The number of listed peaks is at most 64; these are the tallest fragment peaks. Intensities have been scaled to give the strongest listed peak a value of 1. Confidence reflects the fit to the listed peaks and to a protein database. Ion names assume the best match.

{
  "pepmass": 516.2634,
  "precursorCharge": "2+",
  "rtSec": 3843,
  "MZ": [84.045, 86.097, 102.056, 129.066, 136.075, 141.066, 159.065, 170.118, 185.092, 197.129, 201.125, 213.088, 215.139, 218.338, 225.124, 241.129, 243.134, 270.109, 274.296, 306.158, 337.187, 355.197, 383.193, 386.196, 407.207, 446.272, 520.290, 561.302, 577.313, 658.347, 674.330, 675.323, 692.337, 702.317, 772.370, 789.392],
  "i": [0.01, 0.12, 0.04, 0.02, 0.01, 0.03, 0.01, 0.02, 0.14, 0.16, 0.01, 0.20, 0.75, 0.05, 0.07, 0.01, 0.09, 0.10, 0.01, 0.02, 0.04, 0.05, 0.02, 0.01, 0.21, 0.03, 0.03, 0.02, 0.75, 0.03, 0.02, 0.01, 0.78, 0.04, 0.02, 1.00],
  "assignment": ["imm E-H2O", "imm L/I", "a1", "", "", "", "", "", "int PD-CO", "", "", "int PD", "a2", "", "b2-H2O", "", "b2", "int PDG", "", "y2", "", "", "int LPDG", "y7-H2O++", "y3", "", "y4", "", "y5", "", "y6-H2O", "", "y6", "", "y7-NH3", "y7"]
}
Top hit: ELPDGITRM (0.99)
Calculated monoisotopic mass: 1030.5117 Da
Precursor mass error: +0.5 ppm
Protein's organism: Homo sapiens
Neutral mass: 1030.512 Da
Residues the ladder does not order: E1-L2, R8-M9

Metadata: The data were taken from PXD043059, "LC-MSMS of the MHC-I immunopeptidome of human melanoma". Organism of origin: Homo sapiens. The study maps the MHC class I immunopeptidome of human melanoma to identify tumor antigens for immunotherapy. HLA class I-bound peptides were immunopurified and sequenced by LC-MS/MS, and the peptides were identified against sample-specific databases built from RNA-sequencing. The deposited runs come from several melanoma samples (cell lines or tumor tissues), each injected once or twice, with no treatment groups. Sample details: extract: MHC class I immunoprecipitated peptides. Prep note: protease digestion skipped. Run on orbitrap.